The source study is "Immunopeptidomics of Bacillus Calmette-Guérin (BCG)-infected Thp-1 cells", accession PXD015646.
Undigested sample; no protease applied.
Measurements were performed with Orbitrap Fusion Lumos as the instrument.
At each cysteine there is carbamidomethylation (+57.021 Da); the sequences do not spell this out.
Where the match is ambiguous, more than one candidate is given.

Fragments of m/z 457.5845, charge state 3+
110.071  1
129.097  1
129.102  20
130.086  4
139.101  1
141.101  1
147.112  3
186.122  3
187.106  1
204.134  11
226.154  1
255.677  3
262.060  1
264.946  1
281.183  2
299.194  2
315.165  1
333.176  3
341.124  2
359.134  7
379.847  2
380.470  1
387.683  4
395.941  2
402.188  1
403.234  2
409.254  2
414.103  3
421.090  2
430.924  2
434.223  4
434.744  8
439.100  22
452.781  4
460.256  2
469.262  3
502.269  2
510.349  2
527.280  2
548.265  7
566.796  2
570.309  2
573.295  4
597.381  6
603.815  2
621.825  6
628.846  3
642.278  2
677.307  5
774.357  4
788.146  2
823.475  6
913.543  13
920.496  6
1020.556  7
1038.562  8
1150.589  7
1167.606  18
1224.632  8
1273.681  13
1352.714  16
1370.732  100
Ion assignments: y1 147.112 | y2 204.134 | y3 333.176 | y4 434.223 | y5 548.265 | y6 677.307 | y7 774.357 | y7^2+ 387.683 | y10^2+ 573.295 | y11 1273.681 | b2 226.154 | b4 510.349 | b4^2+ 255.677 | b5 597.381 | b5^2+ 299.194 | b7 823.475 | b8^2+ 469.262 | b9 1038.562 | b10 1167.606 | b11 1224.632 | y1-H2O 129.102 | y1-NH3 130.086 | y2-H2O 186.122 | y2-NH3 187.106 | y3-H2O 315.165 | b7-H2O^2+ 403.234 | b8-NH3 920.496 | b8-H2O^2+ 460.256 | b9-H2O 1020.556 | b10-NH3 1150.589 | b11-H2O^2+ 603.815 | prec 1370.732
Best hit: PKRKSPENTEGK - 0.99
Elemental formula: C57H99N19O20
Matched intensity: 70%
Cleavages seen: 10 of 11
Protein: High mobility group nucleosome-binding domain-containing protein 3 (HMGN3, Q15651)
Protein positions: 2-13
Order not fixed by the main ion series: R3-K4